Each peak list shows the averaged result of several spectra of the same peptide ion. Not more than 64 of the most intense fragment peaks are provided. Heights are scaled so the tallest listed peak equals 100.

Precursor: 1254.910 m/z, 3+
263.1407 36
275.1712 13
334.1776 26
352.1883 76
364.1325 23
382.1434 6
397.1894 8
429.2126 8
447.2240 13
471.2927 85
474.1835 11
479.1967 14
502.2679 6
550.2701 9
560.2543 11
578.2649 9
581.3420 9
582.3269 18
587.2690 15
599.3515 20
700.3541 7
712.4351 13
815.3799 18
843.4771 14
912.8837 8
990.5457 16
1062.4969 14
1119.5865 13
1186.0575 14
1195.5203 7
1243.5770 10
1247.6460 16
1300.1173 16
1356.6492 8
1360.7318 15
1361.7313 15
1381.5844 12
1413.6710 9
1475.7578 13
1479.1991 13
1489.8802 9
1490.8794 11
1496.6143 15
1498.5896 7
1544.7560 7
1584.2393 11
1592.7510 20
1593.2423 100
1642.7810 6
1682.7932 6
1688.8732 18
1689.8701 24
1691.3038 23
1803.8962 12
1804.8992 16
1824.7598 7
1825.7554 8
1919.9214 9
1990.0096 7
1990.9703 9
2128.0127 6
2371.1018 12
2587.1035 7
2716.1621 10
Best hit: YSMPVPMMNIIN[Deamidated]GGEHADN[Deamidated]N[Deamidated]VDIQEFMIQPVGAK (prob. 99%)
Mods: deamidation on N12, deamidation on N19 and deamidation on N20 | Explained intensity: 63% | Bonds covered: 24 of 33 | Protein's organism: Escherichia coli | Residues the ladder does not order: Y1-M3, P6-M7, G13-E15, N20-V21, P30-V31, G32-K34
Matched peaks: y3 275.1712 | y5 471.2927 | y6 599.3515 | y7 712.4351 | y8 843.4771 | y9 990.5457 | y10 1119.5865 | y11 1247.6460 | y12 1360.7318 | y13 1475.7578 | y15 1689.8701 | y16 1804.8992 | y17 1919.9214 | y18 1990.9703 | y19 2128.0127 | y22 2371.1018 | y22(2+) 1186.0575 | y23(2+) 1243.5770 | y24(2+) 1300.1173 | y25(2+) 1356.6492 | y26(2+) 1413.6710 | y27(2+) 1479.1991 | y29(2+) 1593.2423 | y30(2+) 1642.7810 | y31(2+) 1691.3038 | b3 382.1434 | b4 479.1967 | b5 578.2649 | y6-NH3 582.3269 | y29-H2O(2+) 1584.2393 | y31-NH3(2+) 1682.7932 | b3-H2O 364.1325 | b5-H2O 560.2543 | a5 550.2701 | int PMMN 474.1835 | int PMMNI 587.2690 | int PMMNII 700.3541 | y12 isotope 1361.7313

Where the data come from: This one is from Escherichia coli. The fragments were produced by HCD.